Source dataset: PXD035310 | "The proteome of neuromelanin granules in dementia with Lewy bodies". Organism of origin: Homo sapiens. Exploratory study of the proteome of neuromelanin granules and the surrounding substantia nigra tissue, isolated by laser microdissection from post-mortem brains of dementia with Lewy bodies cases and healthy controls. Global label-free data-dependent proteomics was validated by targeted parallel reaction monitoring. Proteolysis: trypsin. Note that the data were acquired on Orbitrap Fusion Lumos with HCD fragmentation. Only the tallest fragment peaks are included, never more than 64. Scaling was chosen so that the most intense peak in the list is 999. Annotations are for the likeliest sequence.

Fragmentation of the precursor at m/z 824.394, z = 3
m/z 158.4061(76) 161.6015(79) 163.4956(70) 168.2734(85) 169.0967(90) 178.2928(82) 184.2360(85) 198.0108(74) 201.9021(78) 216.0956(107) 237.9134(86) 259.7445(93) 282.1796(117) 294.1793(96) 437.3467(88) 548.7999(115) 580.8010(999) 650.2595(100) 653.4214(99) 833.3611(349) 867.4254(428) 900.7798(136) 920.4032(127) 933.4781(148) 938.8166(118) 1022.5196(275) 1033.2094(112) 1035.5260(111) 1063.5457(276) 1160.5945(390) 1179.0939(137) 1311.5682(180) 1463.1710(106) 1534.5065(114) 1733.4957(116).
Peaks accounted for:
- y7, 867.4254
- y9 +PV, 1063.5457
- y10 +P, 1160.5945
- y10 2+, 580.8010
- b2 +SQ, 216.0956
- b7, 833.3611
- b8 +S, 920.4032
- b11 +IYD, 1311.5682
- y10-CH4SO 2+, 548.7999
- PPV internal, 294.1793
First choice: SQEDPYLSIYDPPVPDFTIM[+15.9949]K (highly likely)
Modified residues: oxidation on M20 | Formula: C113H167N23O37S | Share of listed intensity explained: 53% | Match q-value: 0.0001 | From protein: Mannose-6-phosphate isomerase (MPI, P34949) | Species: Homo sapiens | Precursor neutral mass: 2470.160 Da | Order not shown by the fragments: S1-Q2, E3-L7, I9-D11, P13-V14, P15-K21